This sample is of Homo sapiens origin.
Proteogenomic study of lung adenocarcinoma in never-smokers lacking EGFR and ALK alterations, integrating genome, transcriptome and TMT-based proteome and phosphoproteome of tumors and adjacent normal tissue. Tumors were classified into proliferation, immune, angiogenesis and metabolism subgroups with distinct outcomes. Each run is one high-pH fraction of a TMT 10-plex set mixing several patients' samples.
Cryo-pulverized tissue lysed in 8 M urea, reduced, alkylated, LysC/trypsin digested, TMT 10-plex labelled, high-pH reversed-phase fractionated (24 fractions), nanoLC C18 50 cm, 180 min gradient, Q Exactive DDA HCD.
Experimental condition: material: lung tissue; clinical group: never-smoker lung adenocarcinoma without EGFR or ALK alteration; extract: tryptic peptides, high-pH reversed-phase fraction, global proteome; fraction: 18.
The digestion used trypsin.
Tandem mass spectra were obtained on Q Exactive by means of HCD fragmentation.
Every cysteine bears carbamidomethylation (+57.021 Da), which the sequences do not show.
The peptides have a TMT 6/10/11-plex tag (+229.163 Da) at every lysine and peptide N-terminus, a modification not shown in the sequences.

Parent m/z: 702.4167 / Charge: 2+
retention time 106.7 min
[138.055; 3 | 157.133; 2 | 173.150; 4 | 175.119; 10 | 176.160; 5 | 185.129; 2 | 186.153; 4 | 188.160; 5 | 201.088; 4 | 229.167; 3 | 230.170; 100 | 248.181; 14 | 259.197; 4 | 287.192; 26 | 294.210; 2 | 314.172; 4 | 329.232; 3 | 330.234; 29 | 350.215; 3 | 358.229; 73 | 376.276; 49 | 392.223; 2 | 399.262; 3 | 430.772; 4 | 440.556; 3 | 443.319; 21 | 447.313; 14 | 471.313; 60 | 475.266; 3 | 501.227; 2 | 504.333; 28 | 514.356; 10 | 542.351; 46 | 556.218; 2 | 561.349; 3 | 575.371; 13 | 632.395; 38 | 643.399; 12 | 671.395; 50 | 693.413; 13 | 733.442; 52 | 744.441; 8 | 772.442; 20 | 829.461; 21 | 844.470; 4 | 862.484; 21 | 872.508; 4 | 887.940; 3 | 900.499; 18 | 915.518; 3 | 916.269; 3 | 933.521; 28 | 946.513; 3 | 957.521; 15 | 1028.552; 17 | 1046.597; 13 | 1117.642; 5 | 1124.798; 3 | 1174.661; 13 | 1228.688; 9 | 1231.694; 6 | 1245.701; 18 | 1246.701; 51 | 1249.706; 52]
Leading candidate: GALAETGAGAK (confident, 99%)
Mods: only the fixed ones
Monoisotopic mass: 1402.8186 Da
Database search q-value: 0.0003
Protein match: Small ribosomal subunit protein uS5m (MRPS5, P82675)
Position in protein: 101-111
Residues whose order the peaks leave open: none
Assignments:
[138.055; 3 (unknown) | 157.133; 2 (internal AL-CO) | 173.150; 4 (unknown) | 175.119; 10 (unknown) | 176.160; 5 (unknown) | 185.129; 2 (internal AL) | 186.153; 4 (unknown) | 188.160; 5 (unknown) | 201.088; 4 (internal AE) | 229.167; 3 (unknown) | 230.170; 100 (cleaved tag) | 248.181; 14 (unknown) | 259.197; 4 (a1) | 287.192; 26 (b1) | 294.210; 2 (unknown) | 314.172; 4 (internal LAE) | 329.232; 3 (unknown) | 330.234; 29 (a2) | 350.215; 3 (unknown) | 358.229; 73 (b2) | 376.276; 49 (y1) | 392.223; 2 (unknown) | 399.262; 3 (unknown) | 430.772; 4 (unknown) | 440.556; 3 (unknown) | 443.319; 21 (a3) | 447.313; 14 (y2) | 471.313; 60 (b3) | 475.266; 3 (unknown) | 501.227; 2 (unknown) | 504.333; 28 (y3) | 514.356; 10 (a4) | 542.351; 46 (b4) | 556.218; 2 (unknown) | 561.349; 3 (unknown) | 575.371; 13 (y4) | 632.395; 38 (y5) | 643.399; 12 (a5) | 671.395; 50 (b5) | 693.413; 13 (prec-H2O^2+) | 733.442; 52 (y6) | 744.441; 8 (a6) | 772.442; 20 (b6) | 829.461; 21 (b7) | 844.470; 4 (y7-H2O) | 862.484; 21 (y7) | 872.508; 4 (a8) | 887.940; 3 (unknown) | 900.499; 18 (b8) | 915.518; 3 (y8-H2O) | 916.269; 3 (unknown) | 933.521; 28 (y8) | 946.513; 3 (unknown) | 957.521; 15 (b9) | 1028.552; 17 (b10) | 1046.597; 13 (y9) | 1117.642; 5 (y10) | 1124.798; 3 (unknown) | 1174.661; 13 (unknown) | 1228.688; 9 (unknown) | 1231.694; 6 (unknown) | 1245.701; 18 (unknown) | 1246.701; 51 (unknown) | 1249.706; 52 (unknown)]